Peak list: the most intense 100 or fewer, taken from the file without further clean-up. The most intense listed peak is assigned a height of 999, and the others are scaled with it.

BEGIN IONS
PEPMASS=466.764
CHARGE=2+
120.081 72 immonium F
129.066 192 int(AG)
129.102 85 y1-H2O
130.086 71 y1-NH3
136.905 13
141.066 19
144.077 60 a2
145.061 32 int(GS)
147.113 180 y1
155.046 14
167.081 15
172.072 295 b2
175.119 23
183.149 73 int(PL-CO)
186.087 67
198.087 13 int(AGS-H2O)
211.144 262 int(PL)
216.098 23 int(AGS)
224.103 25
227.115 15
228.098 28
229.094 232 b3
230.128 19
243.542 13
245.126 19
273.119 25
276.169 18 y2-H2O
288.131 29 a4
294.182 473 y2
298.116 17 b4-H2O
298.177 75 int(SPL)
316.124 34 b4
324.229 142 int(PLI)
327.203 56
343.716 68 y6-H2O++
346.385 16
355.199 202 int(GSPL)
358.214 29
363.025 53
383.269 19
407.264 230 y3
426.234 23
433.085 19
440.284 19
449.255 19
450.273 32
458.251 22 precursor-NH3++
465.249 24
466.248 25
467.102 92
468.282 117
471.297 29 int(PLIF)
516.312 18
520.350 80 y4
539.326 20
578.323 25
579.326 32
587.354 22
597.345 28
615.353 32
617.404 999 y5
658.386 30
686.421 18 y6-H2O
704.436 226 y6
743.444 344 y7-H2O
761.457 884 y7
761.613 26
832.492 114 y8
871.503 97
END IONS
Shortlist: {"[Carbamyl]-GAGSPLIFK": 0.85}
Modified residues: carbamylation on the N-terminus
Chemical formula: C43H69N11O12
Calculated monoisotopic mass: 931.5127 Da
Bonds covered: 8 of 8
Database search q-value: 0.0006
Taxon: Trichoplusia ni
Residues the ladder does not order: none

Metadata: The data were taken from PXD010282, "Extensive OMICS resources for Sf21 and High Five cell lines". Organisms in this study: Spodoptera frugiperda and Trichoplusia ni. Conditions of this sample: strain: High Five; material: cells; extract: tryptic peptides, high pH reversed-phase prefractionated; method: MaxQuant Andromeda peak list, HCD FTMS. Protease used: trypsin. Charge deconvolution was applied to those fragments whose charge was readable.